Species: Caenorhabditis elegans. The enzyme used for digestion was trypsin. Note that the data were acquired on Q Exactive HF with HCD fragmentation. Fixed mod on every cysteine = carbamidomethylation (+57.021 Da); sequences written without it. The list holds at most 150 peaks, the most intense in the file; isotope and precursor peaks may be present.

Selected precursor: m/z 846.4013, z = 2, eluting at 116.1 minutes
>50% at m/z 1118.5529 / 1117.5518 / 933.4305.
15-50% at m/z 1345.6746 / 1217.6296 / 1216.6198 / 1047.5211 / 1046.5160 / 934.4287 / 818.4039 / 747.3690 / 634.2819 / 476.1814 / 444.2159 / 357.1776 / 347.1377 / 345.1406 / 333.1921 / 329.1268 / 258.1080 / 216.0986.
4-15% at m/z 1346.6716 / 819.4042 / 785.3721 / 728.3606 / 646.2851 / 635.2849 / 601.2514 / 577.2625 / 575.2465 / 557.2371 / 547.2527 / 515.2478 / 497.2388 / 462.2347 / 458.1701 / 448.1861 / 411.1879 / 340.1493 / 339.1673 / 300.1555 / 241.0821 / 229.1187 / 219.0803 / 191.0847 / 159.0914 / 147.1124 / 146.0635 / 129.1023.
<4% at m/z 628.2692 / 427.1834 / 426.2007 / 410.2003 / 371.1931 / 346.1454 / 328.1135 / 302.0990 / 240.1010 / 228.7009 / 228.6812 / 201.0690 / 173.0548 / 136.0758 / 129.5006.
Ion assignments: y1 +K 147.1124; y2 +W 333.1921; y3 +E 462.2347; y4 +D 577.2625; y5 +G 634.2819; y6 +L 747.3690; y7 +A 818.4039; y8 +D 933.4305; y9 +I 1046.5160; y10 +A 1117.5518; y11 +V 1216.6198; y12 +E 1345.6746; b2 +MS 219.0803; b3 +Q 347.1377; b4 +E 476.1814; b5 +V 575.2465; b6 +A 646.2851; y1-18 129.1023; y9-17^2+ 515.2478; y13-18^2+ 728.3606; b2-18 201.0690; b3-18 329.1268; b4-18 458.1701; b5-18 557.2371; b6-18 628.2692; a2 191.0847; a4 448.1861; a5 547.2527; internal GD 173.0548; internal SQ 216.0986; internal EV 229.1187; internal QE 258.1080; internal EVA 300.1555; internal GDE 302.0990; internal QEV-18 339.1673; internal SQE 345.1406; internal QEV 357.1776; internal AIDA 371.1931; Imm-W 159.0914; internal SQE iso1 346.1454; y5 iso1 635.2849; y7 iso1 819.4042; y8 iso1 934.4287; y9 iso1 1047.5211; y10 iso1 1118.5529; y11 iso1 1217.6296; y12 iso1 1346.6716
Candidate: MSQEVAIDALGDEWK (firm, 99%)
Intensity explained: 91%
Backbone bonds with an ion: 13 of 14
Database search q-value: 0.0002
Neutral mass: 1690.788 Da
Order not shown by the fragments: M1-S2